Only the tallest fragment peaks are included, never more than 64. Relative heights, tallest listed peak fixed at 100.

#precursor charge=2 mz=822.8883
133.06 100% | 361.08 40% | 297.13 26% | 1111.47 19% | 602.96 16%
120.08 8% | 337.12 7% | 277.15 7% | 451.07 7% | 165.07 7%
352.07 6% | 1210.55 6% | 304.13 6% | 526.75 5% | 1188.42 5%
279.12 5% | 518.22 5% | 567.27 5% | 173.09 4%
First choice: FSSIVSNDIDMNFR
How sure: possible
Observed mass: 1643.762 Da
Assigned peaks:
y4 567.27
y9 1111.47
y10 1210.55
b3-H2O 304.13
imm. F 120.08

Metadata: The analysed material came from Saccharomyces cerevisiae. The sample: strain: BY4741; material: cells; genotype: NAT3-protein A tagged; treatment: bait Nat3p (NatB); extract: IgG affinity purification of translating ribosomes (sel-TRAP). The digesting enzyme was trypsin. Spectra from Q Exactive, fragmentation method HCD.